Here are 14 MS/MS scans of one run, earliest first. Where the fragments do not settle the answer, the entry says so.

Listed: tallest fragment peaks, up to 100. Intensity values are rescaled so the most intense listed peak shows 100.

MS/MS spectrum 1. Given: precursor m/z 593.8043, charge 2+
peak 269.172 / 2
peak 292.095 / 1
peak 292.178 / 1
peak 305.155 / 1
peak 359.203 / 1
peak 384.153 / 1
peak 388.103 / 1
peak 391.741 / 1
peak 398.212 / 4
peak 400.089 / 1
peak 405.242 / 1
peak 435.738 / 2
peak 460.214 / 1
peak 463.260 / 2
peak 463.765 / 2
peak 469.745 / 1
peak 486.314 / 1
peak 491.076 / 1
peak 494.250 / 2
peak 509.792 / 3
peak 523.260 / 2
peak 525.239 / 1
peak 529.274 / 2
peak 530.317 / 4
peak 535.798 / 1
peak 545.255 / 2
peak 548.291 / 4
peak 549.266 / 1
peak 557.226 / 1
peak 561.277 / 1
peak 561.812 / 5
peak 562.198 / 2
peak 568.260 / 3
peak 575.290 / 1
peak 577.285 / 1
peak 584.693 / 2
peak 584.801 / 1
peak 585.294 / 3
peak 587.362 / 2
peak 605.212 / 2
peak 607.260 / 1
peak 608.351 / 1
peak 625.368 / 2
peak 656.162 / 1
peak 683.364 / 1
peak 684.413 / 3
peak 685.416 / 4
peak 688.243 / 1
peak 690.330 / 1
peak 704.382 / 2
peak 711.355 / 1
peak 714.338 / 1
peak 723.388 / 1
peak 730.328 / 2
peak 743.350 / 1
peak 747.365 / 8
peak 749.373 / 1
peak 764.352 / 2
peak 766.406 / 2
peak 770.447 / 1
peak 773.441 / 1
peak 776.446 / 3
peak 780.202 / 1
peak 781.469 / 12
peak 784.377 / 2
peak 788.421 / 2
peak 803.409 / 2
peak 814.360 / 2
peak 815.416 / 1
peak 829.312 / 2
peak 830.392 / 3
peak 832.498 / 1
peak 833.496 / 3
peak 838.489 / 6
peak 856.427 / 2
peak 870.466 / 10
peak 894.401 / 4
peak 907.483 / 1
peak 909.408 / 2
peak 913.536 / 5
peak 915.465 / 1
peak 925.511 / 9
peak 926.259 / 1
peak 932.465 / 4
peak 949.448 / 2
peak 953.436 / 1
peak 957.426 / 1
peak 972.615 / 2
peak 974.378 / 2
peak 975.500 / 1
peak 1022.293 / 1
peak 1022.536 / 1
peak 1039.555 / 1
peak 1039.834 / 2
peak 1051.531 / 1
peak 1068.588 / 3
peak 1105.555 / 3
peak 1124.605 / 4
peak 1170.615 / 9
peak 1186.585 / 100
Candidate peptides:
- M(ox)NSGPPGLGGKR 0.90
Explained intensity: 12%
Protein's organism: Homo sapiens
Identified fragments: 463.26 = y10++ | 584.80 = precursor-H2O++ | 585.29 = precursor-NH3++ | 587.36 = y6 | 684.41 = y7 | 781.47 = y8 | 838.49 = y9 | 925.51 = y10 | 1022.54 = y11-NH3 | 1039.56 = y11

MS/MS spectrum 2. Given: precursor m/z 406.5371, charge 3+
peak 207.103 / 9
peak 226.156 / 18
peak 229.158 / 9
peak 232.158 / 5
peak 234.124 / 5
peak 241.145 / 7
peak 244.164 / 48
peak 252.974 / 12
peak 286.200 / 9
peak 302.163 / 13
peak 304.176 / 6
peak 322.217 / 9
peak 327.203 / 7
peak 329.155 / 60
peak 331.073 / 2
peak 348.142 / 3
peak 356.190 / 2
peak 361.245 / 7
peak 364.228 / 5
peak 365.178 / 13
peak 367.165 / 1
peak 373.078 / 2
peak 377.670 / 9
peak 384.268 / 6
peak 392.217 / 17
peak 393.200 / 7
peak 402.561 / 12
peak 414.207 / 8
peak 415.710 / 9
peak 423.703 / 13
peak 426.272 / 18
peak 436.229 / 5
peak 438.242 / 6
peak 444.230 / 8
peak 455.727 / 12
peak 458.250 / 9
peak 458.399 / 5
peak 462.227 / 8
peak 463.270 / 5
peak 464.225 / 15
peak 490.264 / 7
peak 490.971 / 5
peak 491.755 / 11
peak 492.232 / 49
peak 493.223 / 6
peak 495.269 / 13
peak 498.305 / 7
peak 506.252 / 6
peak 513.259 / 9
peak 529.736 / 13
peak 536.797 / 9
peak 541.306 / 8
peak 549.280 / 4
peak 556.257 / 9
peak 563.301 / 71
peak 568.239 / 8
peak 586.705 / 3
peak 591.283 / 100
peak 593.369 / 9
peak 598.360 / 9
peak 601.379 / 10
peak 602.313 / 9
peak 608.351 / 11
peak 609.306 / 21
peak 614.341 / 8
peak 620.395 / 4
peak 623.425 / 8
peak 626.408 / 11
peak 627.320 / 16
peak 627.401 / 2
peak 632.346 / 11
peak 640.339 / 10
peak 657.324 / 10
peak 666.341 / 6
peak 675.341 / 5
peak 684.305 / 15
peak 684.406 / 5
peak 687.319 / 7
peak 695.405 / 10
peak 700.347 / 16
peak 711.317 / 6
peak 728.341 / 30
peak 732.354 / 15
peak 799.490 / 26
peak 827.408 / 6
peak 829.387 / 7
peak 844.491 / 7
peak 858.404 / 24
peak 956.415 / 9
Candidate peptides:
- RGDYVHVM(ox)PK 0.99
Explained intensity: 29%
Protein's organism: Homo sapiens
Identified fragments: 244.16 = y2 | 329.16 = b3 | 414.21 = b7++ | 490.26 = y4 | 591.28 = b5 | 609.31 = precursor++ | 627.32 = y5 | 700.35 = a6 | 711.32 = b6-NH3 | 728.34 = b6 | 827.41 = b7

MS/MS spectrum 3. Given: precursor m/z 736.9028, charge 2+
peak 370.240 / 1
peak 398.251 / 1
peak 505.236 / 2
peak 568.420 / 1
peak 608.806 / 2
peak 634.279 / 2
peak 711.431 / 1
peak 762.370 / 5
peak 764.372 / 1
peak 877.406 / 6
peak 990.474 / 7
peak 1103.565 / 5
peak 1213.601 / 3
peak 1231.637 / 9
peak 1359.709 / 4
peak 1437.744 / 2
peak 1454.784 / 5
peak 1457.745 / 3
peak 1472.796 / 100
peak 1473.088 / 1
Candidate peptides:
- LKQLIDKETNDR 0.99
Explained intensity: 90%
Protein's organism: Homo sapiens
Identified fragments: 370.24 = b3 | 505.24 = y4 | 634.28 = y5 | 711.43 = b6 | 762.37 = y6 | 877.41 = y7 | 990.47 = y8 | 1103.57 = y9 | 1213.60 = y10-H2O | 1231.64 = y10 | 1359.71 = y11 | 1472.80 = precursor

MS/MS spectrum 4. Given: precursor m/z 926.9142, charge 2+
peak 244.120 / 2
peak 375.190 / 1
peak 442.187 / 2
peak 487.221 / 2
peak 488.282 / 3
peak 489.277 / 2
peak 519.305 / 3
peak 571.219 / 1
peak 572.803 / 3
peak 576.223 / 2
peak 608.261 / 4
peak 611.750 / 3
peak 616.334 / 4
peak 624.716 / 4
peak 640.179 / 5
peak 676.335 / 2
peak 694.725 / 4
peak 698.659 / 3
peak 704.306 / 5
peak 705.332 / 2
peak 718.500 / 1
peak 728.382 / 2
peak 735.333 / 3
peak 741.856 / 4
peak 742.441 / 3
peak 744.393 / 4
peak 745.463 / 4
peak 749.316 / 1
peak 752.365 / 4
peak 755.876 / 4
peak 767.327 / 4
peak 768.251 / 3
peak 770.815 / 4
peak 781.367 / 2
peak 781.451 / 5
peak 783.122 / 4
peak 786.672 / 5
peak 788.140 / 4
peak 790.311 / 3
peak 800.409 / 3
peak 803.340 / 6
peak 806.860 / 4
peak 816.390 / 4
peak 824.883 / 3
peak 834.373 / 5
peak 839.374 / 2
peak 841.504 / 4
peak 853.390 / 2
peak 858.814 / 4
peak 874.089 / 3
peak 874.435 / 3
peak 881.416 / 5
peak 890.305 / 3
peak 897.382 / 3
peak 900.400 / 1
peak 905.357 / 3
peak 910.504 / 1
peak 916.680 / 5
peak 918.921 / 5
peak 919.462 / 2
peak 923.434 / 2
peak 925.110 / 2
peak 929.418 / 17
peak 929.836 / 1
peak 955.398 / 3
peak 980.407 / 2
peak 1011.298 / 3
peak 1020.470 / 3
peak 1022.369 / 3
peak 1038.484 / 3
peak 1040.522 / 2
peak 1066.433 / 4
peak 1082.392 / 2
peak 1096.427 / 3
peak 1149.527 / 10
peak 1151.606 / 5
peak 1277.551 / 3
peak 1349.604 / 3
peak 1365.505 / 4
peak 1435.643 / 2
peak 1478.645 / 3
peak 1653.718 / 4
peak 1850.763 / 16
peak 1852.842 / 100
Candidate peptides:
- ATASSSAQEM(ox)EQQLAER 0.90
Explained intensity: 8%
Protein's organism: Homo sapiens
Identified fragments: 487.22 = b6-H2O | 488.28 = y4 | 616.33 = y5 | 744.39 = y6 | 980.41 = b10 | 1020.47 = y8 | 1149.53 = y9 | 1435.64 = y12 | 1478.65 = b14

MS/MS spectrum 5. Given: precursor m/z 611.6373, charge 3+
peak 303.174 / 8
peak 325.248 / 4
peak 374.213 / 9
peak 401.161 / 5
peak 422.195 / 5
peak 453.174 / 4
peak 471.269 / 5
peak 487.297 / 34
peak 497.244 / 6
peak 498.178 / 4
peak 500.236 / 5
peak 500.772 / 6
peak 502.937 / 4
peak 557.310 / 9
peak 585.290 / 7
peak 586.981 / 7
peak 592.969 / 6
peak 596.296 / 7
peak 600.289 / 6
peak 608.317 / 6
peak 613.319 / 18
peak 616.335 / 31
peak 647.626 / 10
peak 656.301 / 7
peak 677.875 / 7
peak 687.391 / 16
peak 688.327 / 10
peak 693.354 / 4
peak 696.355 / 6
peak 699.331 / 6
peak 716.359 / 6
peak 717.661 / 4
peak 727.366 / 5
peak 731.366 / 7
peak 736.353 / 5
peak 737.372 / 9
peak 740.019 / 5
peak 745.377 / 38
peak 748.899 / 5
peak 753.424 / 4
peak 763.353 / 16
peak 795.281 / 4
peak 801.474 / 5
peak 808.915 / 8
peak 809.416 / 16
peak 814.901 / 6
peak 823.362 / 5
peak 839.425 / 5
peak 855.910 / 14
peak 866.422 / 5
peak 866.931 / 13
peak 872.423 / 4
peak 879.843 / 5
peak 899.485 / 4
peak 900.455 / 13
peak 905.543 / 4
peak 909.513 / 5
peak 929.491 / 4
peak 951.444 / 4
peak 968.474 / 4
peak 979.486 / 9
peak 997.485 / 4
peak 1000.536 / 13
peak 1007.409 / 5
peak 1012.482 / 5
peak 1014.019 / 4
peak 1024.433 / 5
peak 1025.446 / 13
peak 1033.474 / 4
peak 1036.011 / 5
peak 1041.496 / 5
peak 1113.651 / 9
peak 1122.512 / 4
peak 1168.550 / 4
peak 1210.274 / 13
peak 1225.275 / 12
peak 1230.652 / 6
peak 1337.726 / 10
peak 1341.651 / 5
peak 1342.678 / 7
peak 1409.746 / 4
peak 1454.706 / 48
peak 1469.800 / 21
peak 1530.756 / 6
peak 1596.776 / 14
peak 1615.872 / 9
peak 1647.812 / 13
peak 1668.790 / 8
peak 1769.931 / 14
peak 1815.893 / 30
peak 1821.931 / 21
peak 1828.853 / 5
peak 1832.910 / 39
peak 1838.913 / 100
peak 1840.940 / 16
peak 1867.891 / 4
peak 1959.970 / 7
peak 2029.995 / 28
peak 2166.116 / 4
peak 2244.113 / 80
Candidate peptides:
- TDM(ox)DQIITSKEHLASK 0.90
Explained intensity: 9%
Protein's organism: Homo sapiens
Identified fragments: 500.77 = y9++ | 557.31 = y10++ | 677.88 = y12++ | 699.33 = b12-H2O++ | 808.92 = y14++ | 866.42 = y15++ | 899.49 = y8 | 1000.54 = y9 | 1337.73 = y12-NH3 | 1469.80 = y13 | 1668.79 = b15-H2O

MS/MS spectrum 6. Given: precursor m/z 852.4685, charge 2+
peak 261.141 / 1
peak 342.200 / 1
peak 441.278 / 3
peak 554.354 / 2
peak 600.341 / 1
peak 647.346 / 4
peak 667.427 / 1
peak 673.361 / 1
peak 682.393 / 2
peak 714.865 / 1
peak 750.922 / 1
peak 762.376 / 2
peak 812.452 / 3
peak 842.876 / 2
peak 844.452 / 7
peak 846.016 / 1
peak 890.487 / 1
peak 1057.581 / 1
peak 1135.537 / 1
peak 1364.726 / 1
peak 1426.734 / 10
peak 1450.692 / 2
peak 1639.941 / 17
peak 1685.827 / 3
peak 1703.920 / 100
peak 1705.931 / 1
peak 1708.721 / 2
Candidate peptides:
- IVEVLLM(ox)KDRETNK 0.90
Explained intensity: 15%
Identified fragments: 342.20 = b3 | 441.28 = b4 | 554.35 = b5 | 647.35 = y5 | 667.43 = b6 | 673.36 = y11-NH3++ | 762.38 = y6 | 1057.58 = b9 | 1426.73 = b12-NH3

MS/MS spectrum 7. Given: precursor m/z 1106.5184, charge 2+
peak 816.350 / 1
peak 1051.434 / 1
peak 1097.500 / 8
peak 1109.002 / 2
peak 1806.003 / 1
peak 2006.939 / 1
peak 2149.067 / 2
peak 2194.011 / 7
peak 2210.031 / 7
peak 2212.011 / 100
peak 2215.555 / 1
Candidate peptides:
- ELGGESNFGDALLDAGESM(ox)KR 0.60
- something unlisted 0.40
Identified fragments: 816.35 = b8-H2O | 1097.50 = precursor-H2O++ | 2212.01 = precursor

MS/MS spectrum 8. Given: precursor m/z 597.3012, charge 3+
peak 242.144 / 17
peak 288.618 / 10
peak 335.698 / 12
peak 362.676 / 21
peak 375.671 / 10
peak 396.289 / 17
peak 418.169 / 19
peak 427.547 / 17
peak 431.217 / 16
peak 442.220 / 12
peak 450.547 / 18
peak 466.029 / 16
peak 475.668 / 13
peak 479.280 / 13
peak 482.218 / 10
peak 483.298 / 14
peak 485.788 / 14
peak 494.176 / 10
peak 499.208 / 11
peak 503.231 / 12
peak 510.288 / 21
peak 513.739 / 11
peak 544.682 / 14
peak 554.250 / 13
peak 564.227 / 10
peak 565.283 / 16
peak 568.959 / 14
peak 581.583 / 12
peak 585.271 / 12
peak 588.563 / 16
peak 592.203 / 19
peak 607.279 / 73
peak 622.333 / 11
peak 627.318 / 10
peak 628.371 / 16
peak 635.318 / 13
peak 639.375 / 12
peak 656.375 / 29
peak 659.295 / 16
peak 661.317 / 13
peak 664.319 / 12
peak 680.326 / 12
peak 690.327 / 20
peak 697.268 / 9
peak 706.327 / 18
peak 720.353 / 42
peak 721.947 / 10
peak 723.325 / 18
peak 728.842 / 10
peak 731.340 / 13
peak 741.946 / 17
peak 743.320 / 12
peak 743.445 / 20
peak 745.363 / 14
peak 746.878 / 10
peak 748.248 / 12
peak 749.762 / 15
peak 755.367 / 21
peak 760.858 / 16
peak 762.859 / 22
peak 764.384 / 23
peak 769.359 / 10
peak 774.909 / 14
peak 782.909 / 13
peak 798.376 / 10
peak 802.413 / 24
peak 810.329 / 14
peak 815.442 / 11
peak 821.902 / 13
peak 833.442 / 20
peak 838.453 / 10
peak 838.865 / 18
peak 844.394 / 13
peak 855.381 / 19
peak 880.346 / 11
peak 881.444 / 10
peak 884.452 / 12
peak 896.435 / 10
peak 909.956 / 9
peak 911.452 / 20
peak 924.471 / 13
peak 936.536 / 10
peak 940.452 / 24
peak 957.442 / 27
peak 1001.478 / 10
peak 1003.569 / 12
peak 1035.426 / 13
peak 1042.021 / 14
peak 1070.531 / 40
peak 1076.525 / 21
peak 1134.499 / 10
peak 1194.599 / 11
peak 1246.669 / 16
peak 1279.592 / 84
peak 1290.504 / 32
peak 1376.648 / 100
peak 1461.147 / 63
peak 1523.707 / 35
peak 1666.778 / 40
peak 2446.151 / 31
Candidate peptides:
- WGNWKDGLILNM(ox)AGAK 0.90
Explained intensity: 14%
Protein's organism: Homo sapiens
Identified fragments: 607.28 = y6 | 720.35 = y7 | 802.41 = y15++ | 833.44 = y8 | 957.44 = b8 | 1003.57 = y10 | 1070.53 = b9 | 1246.67 = y12

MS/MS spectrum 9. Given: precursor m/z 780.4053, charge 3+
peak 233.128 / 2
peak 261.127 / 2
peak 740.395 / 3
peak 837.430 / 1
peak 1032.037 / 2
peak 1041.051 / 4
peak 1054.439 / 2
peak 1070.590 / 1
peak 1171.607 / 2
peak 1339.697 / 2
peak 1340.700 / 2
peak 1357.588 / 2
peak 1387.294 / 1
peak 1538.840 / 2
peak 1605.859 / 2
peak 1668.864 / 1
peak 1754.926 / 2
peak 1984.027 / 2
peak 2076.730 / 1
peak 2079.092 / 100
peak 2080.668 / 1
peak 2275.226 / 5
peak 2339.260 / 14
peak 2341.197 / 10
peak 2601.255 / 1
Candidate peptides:
- M(ox)IPGGLSEAKPATPEIQEIVDK 0.90
Explained intensity: 69%
Protein's organism: Homo sapiens
Identified fragments: 233.13 = a2 | 261.13 = b2 | 1070.59 = y9 | 1171.61 = y10 | 1339.70 = y12 | 1340.70 = y12 isotope | 1538.84 = y14 | 1754.93 = y16 | 2079.09 = y20

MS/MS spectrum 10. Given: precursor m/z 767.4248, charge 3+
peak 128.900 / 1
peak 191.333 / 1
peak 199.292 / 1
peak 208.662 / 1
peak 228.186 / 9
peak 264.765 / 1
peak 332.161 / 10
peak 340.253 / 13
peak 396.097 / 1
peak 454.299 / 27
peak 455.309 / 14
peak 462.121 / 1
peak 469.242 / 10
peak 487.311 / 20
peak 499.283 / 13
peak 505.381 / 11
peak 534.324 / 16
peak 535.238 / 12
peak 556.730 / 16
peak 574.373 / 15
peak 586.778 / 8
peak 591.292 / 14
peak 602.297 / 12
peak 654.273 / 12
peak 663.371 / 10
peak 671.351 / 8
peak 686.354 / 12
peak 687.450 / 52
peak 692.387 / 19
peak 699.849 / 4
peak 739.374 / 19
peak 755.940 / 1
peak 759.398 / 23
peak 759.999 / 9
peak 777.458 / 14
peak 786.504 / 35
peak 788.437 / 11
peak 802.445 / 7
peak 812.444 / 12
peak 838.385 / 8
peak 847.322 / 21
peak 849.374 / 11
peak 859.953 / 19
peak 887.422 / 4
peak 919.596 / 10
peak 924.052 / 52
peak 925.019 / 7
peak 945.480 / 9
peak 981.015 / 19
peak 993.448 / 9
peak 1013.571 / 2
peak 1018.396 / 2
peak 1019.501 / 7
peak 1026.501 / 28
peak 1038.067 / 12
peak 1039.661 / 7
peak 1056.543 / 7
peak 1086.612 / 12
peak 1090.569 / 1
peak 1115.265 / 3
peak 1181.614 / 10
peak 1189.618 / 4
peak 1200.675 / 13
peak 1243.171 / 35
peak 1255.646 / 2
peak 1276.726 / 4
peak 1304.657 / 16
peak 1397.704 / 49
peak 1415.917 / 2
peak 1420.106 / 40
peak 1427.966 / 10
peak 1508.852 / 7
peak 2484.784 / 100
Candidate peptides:
- ILLNPQDKDGSFSVVITGLRK 0.90
Explained intensity: 26%
Protein's organism: Homo sapiens
Identified fragments: 340.25 = b3 | 454.30 = b4 | 455.31 = y4-H2O | 534.32 = b5-NH3 | 574.37 = y5 | 687.45 = y6 | 699.85 = b13-NH3++ | 786.50 = y7 | 802.45 = y15-H2O++ | 981.02 = y18++ | 1181.61 = b11 | 1397.70 = b13-H2O

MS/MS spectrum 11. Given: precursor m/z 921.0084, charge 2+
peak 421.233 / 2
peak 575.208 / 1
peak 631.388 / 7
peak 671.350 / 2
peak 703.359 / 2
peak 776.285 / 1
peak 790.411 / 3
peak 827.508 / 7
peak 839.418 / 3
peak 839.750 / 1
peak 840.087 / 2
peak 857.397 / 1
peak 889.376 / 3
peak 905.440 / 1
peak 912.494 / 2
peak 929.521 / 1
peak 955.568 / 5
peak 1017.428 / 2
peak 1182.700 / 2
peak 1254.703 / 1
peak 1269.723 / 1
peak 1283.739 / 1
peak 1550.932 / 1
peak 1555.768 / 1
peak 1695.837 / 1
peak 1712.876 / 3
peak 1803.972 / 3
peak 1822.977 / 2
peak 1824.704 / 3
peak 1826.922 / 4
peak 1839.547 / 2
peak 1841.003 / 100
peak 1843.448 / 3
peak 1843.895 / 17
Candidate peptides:
- KYEHLLQLLDLAQEK 0.90
Explained intensity: 56%
Protein's organism: Homo sapiens
Identified fragments: 671.35 = b5 | 703.36 = y6 | 912.49 = b7 | 929.52 = y8 | 1283.74 = y11 | 1841.00 = precursor

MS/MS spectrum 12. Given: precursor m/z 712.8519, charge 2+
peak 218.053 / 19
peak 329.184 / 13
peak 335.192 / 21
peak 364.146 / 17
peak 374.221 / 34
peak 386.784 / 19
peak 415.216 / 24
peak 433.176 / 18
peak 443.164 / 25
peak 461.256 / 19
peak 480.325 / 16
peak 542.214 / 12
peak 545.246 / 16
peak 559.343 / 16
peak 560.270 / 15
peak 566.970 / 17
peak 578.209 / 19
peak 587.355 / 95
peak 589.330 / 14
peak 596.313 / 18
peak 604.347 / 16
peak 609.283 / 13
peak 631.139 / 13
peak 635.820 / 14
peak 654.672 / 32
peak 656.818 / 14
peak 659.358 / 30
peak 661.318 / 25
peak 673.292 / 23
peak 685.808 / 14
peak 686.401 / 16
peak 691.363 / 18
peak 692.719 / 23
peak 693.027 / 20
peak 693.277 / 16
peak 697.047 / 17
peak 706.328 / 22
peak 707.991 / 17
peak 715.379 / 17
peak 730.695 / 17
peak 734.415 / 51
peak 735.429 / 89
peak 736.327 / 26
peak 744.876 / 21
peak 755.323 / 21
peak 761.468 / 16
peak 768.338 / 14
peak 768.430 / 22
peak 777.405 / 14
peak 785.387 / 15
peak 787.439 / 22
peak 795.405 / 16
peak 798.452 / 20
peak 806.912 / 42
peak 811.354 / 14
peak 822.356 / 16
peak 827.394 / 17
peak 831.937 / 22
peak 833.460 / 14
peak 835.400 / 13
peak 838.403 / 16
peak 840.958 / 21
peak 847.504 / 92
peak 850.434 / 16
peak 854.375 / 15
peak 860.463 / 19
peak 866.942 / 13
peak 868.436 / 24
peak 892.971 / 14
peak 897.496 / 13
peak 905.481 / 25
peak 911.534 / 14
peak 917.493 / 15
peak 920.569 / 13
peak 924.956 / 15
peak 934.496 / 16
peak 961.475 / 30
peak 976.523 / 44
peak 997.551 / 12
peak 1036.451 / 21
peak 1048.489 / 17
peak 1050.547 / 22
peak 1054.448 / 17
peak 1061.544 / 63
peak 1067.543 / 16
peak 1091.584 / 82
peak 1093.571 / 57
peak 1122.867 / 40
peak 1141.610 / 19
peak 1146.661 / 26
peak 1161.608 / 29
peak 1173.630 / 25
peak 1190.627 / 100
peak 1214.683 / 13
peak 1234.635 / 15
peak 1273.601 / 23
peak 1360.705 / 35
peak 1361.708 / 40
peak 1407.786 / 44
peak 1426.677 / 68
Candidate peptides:
- SM(ox)VDELFAEIVR 0.90
Explained intensity: 19%
Protein's organism: Homo sapiens
Identified fragments: 578.21 = b5 | 587.36 = y5 | 673.29 = b6-H2O | 734.42 = y6 | 847.50 = y7 | 1091.58 = y9 | 1173.63 = y10-NH3 | 1190.63 = y10

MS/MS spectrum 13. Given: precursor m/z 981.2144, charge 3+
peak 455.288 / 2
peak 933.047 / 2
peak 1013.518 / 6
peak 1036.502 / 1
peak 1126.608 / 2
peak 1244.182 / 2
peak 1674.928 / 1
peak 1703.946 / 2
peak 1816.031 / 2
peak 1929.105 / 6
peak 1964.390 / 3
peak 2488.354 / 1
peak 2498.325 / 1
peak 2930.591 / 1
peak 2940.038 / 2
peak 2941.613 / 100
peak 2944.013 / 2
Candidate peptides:
- VLEIPYKGKDLSM(ox)IVLLPNEIDGLQK 0.60
- something unlisted 0.40
Identified fragments: 455.29 = b4 | 1013.52 = y9 | 1126.61 = y10 | 1244.18 = y22++ | 1816.03 = b16 | 1929.11 = b17 | 2941.61 = precursor

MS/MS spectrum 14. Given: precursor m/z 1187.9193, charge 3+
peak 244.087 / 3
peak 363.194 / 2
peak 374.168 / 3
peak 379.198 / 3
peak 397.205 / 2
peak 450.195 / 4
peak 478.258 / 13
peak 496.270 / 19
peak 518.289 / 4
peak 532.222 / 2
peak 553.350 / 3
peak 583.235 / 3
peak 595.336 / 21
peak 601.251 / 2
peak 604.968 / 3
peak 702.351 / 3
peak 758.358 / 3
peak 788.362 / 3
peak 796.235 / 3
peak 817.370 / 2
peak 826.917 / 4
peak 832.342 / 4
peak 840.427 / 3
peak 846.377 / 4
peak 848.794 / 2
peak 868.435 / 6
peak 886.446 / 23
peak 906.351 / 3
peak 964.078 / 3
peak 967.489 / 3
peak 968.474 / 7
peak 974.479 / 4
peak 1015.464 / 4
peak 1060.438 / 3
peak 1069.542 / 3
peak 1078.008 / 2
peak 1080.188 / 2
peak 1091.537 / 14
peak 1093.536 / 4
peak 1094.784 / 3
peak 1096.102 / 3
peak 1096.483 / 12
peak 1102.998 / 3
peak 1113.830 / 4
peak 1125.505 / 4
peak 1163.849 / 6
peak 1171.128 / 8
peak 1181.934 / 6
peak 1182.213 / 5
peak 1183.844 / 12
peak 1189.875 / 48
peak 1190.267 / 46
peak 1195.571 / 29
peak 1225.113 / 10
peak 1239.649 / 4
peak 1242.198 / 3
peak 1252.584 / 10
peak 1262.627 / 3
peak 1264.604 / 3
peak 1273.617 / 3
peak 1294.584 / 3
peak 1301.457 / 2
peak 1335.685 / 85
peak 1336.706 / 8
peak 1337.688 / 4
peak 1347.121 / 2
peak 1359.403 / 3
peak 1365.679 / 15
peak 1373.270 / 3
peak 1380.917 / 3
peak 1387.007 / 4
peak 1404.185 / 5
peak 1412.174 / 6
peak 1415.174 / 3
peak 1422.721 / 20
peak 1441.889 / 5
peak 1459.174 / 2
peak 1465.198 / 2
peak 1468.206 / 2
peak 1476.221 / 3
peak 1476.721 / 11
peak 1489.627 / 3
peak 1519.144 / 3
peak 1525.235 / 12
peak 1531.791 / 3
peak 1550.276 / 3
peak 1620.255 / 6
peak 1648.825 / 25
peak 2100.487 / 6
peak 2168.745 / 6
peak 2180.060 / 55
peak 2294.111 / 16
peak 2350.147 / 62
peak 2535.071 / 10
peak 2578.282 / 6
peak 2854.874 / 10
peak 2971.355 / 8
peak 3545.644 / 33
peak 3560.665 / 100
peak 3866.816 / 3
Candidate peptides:
- QVVSVVQDEEVGLPFEASPESPPPASPDGVTEIR 0.90
Explained intensity: 43%
Protein's organism: Homo sapiens
Identified fragments: 374.17 = internal-PFE | 379.20 = internal-SPPP | 397.21 = b4-NH3 | 496.27 = b5-NH3 | 518.29 = y4 | 595.34 = b6-NH3 | 868.44 = y17++ | 886.45 = y8 | 967.49 = b9-NH3 | 968.47 = y19++ | 1181.93 = precursor-H2O+++ | 1195.57 = b11-NH3 | 1225.11 = y24++ | 1252.58 = b12-NH3 | 1335.69 = y13 | 1365.68 = b13-NH3 | 1422.72 = y14 | 1525.24 = y29++ | 1648.83 = y16 | 2180.06 = y21 | 2350.15 = y23 | 2578.28 = y25

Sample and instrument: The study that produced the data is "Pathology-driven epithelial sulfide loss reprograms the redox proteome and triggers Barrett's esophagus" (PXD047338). Origin (species): Homo sapiens. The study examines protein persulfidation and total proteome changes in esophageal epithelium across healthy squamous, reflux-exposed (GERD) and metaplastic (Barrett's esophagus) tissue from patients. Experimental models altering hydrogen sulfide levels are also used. Sample conditions: material: esophageal biopsy. Proteins were digested with trypsin. Spectrometer: timsTOF Pro 2.